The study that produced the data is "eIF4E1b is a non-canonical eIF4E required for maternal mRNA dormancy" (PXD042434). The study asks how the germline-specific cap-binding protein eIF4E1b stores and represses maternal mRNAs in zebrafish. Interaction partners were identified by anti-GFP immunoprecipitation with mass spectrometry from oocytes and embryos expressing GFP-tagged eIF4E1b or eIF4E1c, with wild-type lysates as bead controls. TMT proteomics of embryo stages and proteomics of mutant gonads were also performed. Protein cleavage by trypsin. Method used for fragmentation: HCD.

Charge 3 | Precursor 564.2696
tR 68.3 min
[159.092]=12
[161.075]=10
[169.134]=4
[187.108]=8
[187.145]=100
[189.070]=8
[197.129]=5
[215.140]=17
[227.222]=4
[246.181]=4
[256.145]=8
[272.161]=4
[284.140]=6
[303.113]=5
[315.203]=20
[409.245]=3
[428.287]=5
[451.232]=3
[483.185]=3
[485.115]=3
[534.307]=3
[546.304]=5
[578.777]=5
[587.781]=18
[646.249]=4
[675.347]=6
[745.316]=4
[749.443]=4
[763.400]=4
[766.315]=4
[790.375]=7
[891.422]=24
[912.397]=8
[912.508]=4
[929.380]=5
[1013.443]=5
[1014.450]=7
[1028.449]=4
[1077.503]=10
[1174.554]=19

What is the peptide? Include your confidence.
TLGMNPWTDEHYVK - 0.99

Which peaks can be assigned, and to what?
[(246.181, "y2"), (409.245, "y3"), (546.304, "y4"), (675.347, "y5"), (790.375, "y6"), (891.422, "y7"), (1077.503, "y8"), (1174.554, "y9"), (587.781, "y9++"), (215.140, "b2"), (272.161, "b3"), (578.777, "y9-H2O++"), (197.129, "b2-H2O"), (187.145, "a2"), (161.075, "int(GM-CO)"), (189.070, "int(GM)"), (256.145, "int(PW-CO)"), (284.140, "int(PW)"), (303.113, "int(GMN)"), (483.185, "int(TDEH)"), (766.315, "int(PWTDEH)"), (159.092, "immonium W")]

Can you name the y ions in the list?
y2, y3, y4, y5, y6, y7, y8 and y9.

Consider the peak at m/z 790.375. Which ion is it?
The m/z 790.375 peak is y6, meaning the last 6 residues (DEHYVK), charge 1+.

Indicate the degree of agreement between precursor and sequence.
The m/z calculates to 564.2680, so the error is +2.9 ppm.